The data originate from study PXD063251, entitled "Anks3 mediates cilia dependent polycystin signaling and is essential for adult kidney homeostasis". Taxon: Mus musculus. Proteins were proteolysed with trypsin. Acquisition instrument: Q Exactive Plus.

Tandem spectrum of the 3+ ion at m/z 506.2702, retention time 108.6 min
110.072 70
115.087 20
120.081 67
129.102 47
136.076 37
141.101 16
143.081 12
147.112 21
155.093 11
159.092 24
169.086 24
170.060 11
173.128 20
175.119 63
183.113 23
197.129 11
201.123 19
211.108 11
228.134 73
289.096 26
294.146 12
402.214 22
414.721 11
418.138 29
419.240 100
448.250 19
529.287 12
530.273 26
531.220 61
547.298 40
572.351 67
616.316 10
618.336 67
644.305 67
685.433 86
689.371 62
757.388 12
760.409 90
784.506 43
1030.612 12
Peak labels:
175.119  y1
419.240  y3
547.298  y4
618.336  y5
689.371  y6
760.409  y7
531.220  b4
644.305  b5
757.388  b6
402.214  y3-17
529.287  y4-18
530.273  y4-17
616.316  a5
115.087  internal AA-28
143.081  internal AA
289.096  internal C[Carbamidomethyl]Q
418.138  internal C[Carbamidomethyl]QE
120.081  F immonium
Proposed sequence: IC[Carbamidomethyl]QELIAAAQPFR
Conf.: almost certain
PTMs: carbamidomethylation on C2 | Monoisotopic mass: 1515.7868 Da | Precursor error: +1.3 ppm | Intensity explained: 54% | Bond coverage: 8 of 12 | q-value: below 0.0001 | Taxon: Mus musculus | Measured neutral mass: 1515.789 Da | Residues whose order the peaks leave open: I1-E4, P11-F12